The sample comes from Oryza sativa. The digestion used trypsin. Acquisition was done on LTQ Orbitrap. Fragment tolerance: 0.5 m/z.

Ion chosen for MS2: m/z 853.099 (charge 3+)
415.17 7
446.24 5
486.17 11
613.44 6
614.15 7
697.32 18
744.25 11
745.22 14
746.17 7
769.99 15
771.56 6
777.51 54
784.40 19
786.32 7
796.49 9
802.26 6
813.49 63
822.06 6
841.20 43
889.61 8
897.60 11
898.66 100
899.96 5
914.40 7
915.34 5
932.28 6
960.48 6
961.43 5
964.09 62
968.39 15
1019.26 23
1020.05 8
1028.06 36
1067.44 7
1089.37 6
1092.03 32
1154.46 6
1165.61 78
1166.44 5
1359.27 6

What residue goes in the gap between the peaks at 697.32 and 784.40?
Delta = 87.08; match: serine (S) (residue mass 87.03).

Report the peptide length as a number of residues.
Residue count: 25.

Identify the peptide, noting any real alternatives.
QVFGAQMGLSDQDIVALSGGHTLGR 0.99

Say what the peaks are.
446.24 y4, 697.32 y7, 784.40 y8, 897.60 y9, 968.39 y10, 1067.44 y11, 769.99 y15^2, 813.49 y16^2, 898.66 y18^2, 964.09 y19^2, 1028.06 y20^2, 1092.03 y22^2, 1165.61 y23^2, 777.51 y23^3, 932.28 b9, 889.61 y18-H2O^2, 415.17 b4-NH3, 486.17 b5-NH3, 614.15 b6-NH3, 744.25 b7-H2O, 745.22 b7-NH3, 802.26 b8-NH3, 914.40 b9-H2O, 786.32 b15-H2O^2, 822.06 b16-H2O^2, 1154.46 b23-H2O^2, 1019.26 b10 or y20-H2O^2, 746.17 b7-NH3 isotope

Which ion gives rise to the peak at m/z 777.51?
Identity of m/z 777.51: y23^3 - the last 23 residues (FGAQMGLSDQDIVALSGGHTLGR), charge 3+.

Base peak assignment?
The peak at m/z 898.66 is assigned to y18^2, which represents the last 18 residues (GLSDQDIVALSGGHTLGR), charge 2+.

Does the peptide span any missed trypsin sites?
No missed sites.

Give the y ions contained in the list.
y4, y7, y8, y9, y10, y11, y15, y16, y18, y19, y20, y22 and y23.